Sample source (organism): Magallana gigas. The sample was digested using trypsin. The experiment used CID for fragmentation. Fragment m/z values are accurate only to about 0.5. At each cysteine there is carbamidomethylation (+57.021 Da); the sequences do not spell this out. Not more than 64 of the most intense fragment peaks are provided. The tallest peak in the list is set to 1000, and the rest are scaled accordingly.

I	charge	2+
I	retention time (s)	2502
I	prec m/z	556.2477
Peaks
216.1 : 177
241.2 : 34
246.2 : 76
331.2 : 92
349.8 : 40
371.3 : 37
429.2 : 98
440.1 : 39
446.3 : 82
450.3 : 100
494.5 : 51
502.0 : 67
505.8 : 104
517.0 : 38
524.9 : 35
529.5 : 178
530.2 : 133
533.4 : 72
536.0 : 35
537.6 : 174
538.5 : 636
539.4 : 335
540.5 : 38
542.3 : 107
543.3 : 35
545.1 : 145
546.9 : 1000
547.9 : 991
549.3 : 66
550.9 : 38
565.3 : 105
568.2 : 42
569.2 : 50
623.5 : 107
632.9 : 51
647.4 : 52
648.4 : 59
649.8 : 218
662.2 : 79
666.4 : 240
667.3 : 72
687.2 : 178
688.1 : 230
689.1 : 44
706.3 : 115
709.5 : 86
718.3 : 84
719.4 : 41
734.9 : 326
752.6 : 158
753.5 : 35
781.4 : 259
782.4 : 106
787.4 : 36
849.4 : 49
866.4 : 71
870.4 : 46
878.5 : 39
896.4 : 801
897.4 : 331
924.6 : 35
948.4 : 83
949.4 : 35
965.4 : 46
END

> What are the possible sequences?
TNDDTDGFVK
Estimated confidence: 0.99
Other candidates: none found

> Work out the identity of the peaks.
| m/z | ion |
|---|---|
| 216.1 | b2 |
| 246.2 | y2 |
| 331.2 | b3 |
| 429.2 | b4-NH3 |
| 446.3 | b4 |
| 450.3 | y4 |
| 505.8 | y9++ |
| 530.2 | b5-NH3 |
| 546.9 | p-H2O++ |
| 565.3 | y5 |
| 648.4 | y6-H2O |
| 662.2 | b6 |
| 666.4 | y6 |
| 667.3 | y6 isotope |
| 781.4 | y7 |
| 782.4 | y7 isotope |
| 849.4 | b8-NH3 |
| 866.4 | b8 |
| 896.4 | y8 |
| 897.4 | y8 isotope |
| 948.4 | b9-NH3 |
| 949.4 | b9-NH3 isotope |
| 965.4 | b9 |

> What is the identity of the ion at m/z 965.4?
m/z 965.4 = b9; the first 9 residues (TNDDTDGFV), charge 1+.